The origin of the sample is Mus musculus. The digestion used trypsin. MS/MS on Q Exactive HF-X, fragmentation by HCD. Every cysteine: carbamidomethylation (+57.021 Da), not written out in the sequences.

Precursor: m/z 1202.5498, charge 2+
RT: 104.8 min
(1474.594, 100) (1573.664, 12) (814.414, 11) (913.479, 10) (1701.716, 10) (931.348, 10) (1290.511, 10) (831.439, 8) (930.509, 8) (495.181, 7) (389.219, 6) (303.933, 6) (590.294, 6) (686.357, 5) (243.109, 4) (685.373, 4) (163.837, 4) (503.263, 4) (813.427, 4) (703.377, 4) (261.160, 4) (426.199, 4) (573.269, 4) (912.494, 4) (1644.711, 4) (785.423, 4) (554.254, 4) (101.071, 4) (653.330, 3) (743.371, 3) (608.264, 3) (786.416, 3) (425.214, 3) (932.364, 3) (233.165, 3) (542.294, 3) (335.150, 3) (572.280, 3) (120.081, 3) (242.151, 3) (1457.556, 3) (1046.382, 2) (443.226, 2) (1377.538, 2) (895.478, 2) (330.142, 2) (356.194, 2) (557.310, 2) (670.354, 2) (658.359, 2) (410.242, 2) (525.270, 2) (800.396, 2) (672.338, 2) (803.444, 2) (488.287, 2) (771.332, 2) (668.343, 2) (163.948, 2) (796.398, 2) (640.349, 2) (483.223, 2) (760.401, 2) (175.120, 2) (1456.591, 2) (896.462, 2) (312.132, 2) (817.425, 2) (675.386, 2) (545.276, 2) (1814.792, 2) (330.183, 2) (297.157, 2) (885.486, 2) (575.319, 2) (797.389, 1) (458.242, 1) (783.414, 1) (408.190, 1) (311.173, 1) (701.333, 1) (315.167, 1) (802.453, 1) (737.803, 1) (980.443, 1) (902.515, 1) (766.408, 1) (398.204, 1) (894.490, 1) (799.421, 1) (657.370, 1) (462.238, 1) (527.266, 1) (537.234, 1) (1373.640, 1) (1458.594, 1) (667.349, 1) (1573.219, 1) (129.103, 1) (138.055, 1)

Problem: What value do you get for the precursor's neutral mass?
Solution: It comes to 2403.085 Da, via (m/z − 1.00728) × 2.

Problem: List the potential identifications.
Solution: FLQNSLGAVPSPFDCYLCCR
ID confidence: very high, 99%
Lower-ranked matches: nothing close

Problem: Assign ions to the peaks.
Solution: {"101.071": "imm Q", "120.081": "imm F", "175.120": "y1", "233.165": "a2", "242.151": "internal LQ", "243.109": "internal QN", "261.160": "b2", "297.157": "internal NSL-18", "312.132": "internal QNS-18", "315.167": "internal NSL", "330.142": "internal QNS", "335.150": "y2", "356.194": "internal LQN", "389.219": "b3", "443.226": "internal LQNS", "495.181": "y3", "503.263": "b4", "572.280": "b5-18", "573.269": "b5-17", "590.294": "b5", "608.264": "y4", "675.386": "a6", "685.373": "b6-18", "686.357": "b6-17", "703.377": "b6", "737.803": "y11^2", "743.371": "b7-17", "760.401": "b7", "771.332": "y5", "803.444": "a8", "813.427": "b8-18", "814.414": "b8-17", "831.439": "b8", "902.515": "a9", "912.494": "b9-18", "913.479": "b9-17", "930.509": "b9", "931.348": "y6", "1046.382": "y7", "1290.511": "y9", "1377.538": "y10", "1456.591": "y11-18", "1457.556": "y11-17", "1474.594": "y11", "1573.664": "y12", "1644.711": "y13", "1701.716": "y14", "1814.792": "y15"}

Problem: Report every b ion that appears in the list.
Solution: b2, b3, b4, b5, b6, b7, b8 and b9.

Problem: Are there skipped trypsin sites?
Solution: There are none.